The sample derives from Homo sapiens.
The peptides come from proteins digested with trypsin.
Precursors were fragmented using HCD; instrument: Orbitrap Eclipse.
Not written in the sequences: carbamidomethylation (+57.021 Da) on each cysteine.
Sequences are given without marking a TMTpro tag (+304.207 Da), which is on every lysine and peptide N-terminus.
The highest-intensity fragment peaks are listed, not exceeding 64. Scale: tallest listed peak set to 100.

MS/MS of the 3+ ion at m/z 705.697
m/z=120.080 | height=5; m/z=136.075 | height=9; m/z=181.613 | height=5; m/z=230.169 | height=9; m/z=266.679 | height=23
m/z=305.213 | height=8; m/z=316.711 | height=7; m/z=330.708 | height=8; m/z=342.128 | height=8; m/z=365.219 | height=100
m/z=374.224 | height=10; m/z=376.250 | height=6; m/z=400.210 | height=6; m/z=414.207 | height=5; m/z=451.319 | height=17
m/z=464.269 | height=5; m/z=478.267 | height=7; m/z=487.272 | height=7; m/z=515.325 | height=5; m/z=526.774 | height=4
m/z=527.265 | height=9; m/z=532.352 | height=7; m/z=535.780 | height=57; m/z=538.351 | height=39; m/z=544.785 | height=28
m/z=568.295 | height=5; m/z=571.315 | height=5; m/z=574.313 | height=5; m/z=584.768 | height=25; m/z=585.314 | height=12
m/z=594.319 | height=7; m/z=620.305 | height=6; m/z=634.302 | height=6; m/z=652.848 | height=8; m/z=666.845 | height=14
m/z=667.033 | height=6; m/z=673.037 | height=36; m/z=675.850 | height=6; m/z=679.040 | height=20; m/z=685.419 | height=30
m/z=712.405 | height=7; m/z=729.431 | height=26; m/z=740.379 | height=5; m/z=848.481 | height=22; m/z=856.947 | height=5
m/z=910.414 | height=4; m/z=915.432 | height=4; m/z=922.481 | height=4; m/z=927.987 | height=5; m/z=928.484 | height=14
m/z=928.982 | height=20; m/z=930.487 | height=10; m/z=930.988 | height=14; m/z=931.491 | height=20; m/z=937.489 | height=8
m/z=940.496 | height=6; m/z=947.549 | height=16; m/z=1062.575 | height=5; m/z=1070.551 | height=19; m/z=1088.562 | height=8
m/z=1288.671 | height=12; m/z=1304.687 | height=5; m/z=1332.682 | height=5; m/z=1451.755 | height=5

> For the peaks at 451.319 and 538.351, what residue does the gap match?
The residue matching the gap of 87.032 is serine (S), residue mass 87.032.

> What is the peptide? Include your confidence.
ARQS[Phospho]PEDVYFSK 99%

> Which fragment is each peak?
120.080 → imm F
136.075 → imm Y
266.679 → b2++
305.213 → intact tag
330.708 → b3++
342.128 → int PED
365.219 → b4-H3PO4++
376.250 → b1
414.207 → b4++
451.319 → y1
478.267 → b6-H3PO4++
515.325 → b2-NH3
532.352 → b2
535.780 → b7-H3PO4++
538.351 → y2
584.768 → b7++
585.314 → b8-H3PO4++
634.302 → b8++
666.845 → b9-H3PO4++
673.037 → precursor-H3PO4+++
685.419 → y3
729.431 → b4-H3PO4
740.379 → b10-H3PO4++
848.481 → y4
947.549 → y5
1062.575 → y6
1070.551 → b7-H3PO4
1288.671 → y8
1332.682 → b9-H3PO4

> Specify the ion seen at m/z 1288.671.
At m/z 1288.671: y8, corresponding to the last 8 residues (PEDVYFSK), charge 1+.

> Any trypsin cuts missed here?
After R2; 1 in total.